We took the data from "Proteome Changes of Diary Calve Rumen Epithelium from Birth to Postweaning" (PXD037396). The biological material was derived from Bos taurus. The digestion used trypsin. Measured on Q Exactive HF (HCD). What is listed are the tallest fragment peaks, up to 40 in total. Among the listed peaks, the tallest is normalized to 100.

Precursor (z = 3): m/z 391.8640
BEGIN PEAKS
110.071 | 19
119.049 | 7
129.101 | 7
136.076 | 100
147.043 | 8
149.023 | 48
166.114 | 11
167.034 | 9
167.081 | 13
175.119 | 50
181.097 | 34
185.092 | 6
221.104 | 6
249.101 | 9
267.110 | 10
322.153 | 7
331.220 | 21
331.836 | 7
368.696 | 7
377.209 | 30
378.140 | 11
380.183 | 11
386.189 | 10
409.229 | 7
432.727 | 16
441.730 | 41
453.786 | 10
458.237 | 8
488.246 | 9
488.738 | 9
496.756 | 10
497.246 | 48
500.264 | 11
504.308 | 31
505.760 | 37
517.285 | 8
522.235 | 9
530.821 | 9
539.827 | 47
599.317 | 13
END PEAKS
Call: YQEHVADRR (prob. 0.99)
PTMs: none
Elemental formula: C49H76N18O16
Theoretical neutral mass: 1172.5687 Da
Intensity explained: 56%
Cleavages seen: 6 of 8
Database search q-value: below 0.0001
Protein match: Scaffold attachment factor B2 (SAFB2, A0AAA9S1Z4)
Position in protein: 880-888
Protein's organism: Bos taurus
Observed mass: 1172.570 Da
Residues whose order the peaks leave open: H4-V5, A6-D7
Fragment ions:
175.119: y1
331.220: y2
166.114: y2 2+
517.285: y4
377.209: y6 2+
441.730: y7 2+
505.760: y8 2+
368.696: y6-NH3 2+
432.727: y7-H2O 2+
496.756: y8-H2O 2+
497.246: y8-NH3 2+
386.189: prec-NH3 3+
249.101: int(EH-H2O)
267.110: int(EH)
110.071: imm. H
136.076: imm. Y